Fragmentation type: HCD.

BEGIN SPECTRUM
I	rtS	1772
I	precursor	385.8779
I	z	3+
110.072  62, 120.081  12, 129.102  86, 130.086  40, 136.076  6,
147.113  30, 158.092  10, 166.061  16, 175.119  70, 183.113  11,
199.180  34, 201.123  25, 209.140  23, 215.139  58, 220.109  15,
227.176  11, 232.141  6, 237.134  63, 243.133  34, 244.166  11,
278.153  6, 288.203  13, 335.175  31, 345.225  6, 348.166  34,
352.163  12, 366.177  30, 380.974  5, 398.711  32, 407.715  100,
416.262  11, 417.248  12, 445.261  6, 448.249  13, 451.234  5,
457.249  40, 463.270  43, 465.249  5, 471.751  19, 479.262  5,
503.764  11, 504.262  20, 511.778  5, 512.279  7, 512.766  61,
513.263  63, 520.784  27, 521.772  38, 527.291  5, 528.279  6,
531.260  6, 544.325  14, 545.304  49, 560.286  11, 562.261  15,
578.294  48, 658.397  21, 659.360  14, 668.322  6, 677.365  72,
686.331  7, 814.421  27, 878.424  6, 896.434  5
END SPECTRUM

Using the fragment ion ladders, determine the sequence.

Since the precursor at m/z 385.8779 has charge 3+, its neutral mass is 1154.612 Da.

Reading the y ions from the C-terminus, with water plus a proton (19.018) as the start:
y1 147.113: +128.095 = K
y2 278.153: +131.040 = M
y3 335.175: +57.022 = G
y4 463.270: +128.095 = K
y5 578.294: +115.024 = D
y6 677.365: +99.071 = V
y7 814.421: +137.056 = H
Gap between the last y ion and the whole peptide (MH+): 341.20 = residues left unassigned

b series, N-terminal residue first, counted from a proton (1.007):
b2 243.133: +242.126 = a gap that fits E + L/I, or K + N (order open)
b4 479.262: +236.129 = a gap that fits H + V (order open)

Between the cleavages of b 243.133 and y 814.421, by the precursor mass: 99.07 = V

Putting the steps together: <gap 242.126>VHVDKGMK. This is not a full sequence.

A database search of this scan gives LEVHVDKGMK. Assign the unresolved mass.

Gap 242.126 -> LE (242.127)
Its calculated mass is 1154.612 Da, and the precursor gives 1154.612.

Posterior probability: 0.99
Fragment ions: 110.072 [imm. H]; 129.102 [y1-H2O+]; 130.086 [y1-NH3+]; 147.113 [y1+]; 209.140 [internal VH-CO]; 215.139 [a2+]; 232.141 [y4++]; 237.134 [internal VH]; 243.133 [b2+]; 278.153 [y2+]; 335.175 [y3+]; 348.166 [internal EVH-H2O]; 352.163 [internal HVD]; 366.177 [internal EVH]; 398.711 [y7-H2O++]; 407.715 [y7++]; 445.261 [y4-H2O+]; 448.249 [y8-H2O++]; 457.249 [y8++]; 463.270 [y4+]; 465.249 [internal EVHV]; 479.262 [b4+]; 512.766 [y9-H2O++]; 513.263 [y9-NH3++]; 521.772 [y9++]; 560.286 [y5-H2O+]; 578.294 [y5+]; 659.360 [y6-H2O+]; 677.365 [y6+]; 814.421 [y7+]